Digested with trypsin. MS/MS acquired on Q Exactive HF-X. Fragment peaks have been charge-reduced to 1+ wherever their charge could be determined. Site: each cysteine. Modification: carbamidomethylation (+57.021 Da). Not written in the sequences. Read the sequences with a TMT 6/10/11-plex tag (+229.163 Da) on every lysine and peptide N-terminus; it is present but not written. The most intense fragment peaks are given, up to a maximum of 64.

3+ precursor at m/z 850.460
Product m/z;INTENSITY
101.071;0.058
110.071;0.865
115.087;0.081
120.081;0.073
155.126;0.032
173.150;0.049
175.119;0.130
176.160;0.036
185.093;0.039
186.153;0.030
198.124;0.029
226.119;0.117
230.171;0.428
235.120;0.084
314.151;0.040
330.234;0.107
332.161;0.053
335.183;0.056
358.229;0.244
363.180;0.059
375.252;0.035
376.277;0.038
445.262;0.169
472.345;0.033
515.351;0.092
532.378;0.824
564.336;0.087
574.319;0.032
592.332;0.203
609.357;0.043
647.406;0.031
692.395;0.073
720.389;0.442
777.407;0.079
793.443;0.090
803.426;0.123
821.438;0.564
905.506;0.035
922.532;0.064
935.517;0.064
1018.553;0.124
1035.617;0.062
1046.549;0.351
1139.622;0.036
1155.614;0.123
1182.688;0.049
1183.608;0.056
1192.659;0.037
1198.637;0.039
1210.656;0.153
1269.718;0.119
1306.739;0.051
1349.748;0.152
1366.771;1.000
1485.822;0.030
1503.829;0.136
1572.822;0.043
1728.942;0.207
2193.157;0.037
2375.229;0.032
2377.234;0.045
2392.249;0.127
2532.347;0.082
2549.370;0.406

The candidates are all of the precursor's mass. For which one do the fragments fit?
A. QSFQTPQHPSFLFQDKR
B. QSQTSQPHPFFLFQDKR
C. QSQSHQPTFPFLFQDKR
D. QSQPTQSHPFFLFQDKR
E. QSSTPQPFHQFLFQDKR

Select A (QSFQTPQHPSFLFQDKR).

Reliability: confident, 99%
Peak annotations: imm Q at 101.07, imm H at 110.07, imm F at 120.08, y1 at 175.12, internal-PS at 185.09, internal-PQ-CO at 198.12, internal-PQ at 226.12, tag ion at 230.17, internal-HP at 235.12, internal-PSF-H2O at 314.15, a1 at 330.23, internal-PSF at 332.16, b1 at 358.23, internal-PQH at 363.18, b2 at 445.26, y2-NH3 at 515.35, y2 at 532.38, a3 at 564.34, b3-H2O at 574.32, b3 at 592.33, y3 at 647.41, a4 at 692.40, b4 at 720.39, a5 at 793.44, b5-H2O at 803.43, b5 at 821.44, y5-NH3 at 905.51, y5 at 922.53, a7 at 1018.55, y6 at 1035.62, b7 at 1046.55, a8 at 1155.61, y7 at 1182.69, b8 at 1183.61, y8 at 1269.72, y9-NH3 at 1349.75, y9 at 1366.77, y10-H2O at 1485.82, y10 at 1503.83, y12 at 1728.94, parent at 2549.37